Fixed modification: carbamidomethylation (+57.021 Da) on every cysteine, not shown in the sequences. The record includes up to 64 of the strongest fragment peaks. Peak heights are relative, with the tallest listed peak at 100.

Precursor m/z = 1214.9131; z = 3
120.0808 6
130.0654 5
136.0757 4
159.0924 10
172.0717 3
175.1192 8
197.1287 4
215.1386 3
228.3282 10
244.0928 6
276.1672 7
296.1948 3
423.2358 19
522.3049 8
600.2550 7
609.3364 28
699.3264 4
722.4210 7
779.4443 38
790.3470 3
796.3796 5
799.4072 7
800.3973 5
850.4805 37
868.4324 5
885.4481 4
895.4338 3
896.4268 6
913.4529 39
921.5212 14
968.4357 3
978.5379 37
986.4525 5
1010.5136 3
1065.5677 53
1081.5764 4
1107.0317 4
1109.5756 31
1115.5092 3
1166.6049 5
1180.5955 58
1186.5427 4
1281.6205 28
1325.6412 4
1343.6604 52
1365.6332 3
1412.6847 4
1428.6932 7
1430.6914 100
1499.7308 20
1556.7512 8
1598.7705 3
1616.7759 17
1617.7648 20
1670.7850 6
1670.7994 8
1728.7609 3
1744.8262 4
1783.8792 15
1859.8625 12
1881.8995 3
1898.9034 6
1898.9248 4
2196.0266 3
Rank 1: LTVGYQHNPVGDFAGNLDQWSYDSGAAGLSVFTR (prob. 0.99)
PTMs: none
Formula: C163H236N44O52
Calculated monoisotopic mass: 3641.7175 Da
Precursor mass error: -0.0 ppm
Cleavages seen: 28 of 33
Species: Kingella kingae
Order not shown by the fragments: L1-T2, V3-H7
Labelled peaks: immonium F 120.0808; immonium Y 136.0757; immonium W 159.0924; GN internal 172.0717; y1 175.1192; b2-18 197.1287; b2 215.1386; DQ internal 244.0928; y2 276.1672; b3-18 296.1948; y3 423.2358; y4 522.3049; y5 609.3364; y6 722.4210; y7 779.4443; b7 799.4072; y8 850.4805; b8-17 896.4268; b8 913.4529; y9 921.5212; y10 978.5379; b9 1010.5136; y11 1065.5677; a10 1081.5764; b20^2 1107.0317; b10 1109.5756; b11 1166.6049; y12 1180.5955; b12 1281.6205; y13-18 1325.6412; y13 1343.6604; y26^2 1365.6332; y14-18 1412.6847; b13 1428.6932; y14 1430.6914; b14 1499.7308; b15 1556.7512; y15-18 1598.7705; y15 1616.7759; b16 1670.7850; y16 1744.8262; b17 1783.8792; y17 1859.8625; b18 1898.9034; b20-17 2196.0266

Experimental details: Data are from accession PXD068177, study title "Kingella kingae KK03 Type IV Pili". The analysed material came from Kingella kingae PYKK081. Recorded for this sample: strain: KK03; genotype: wild type; material: purified type IV pili; medium: chocolate agar. Proteins were proteolysed with trypsin. Data acquired on Orbitrap Exploris 480.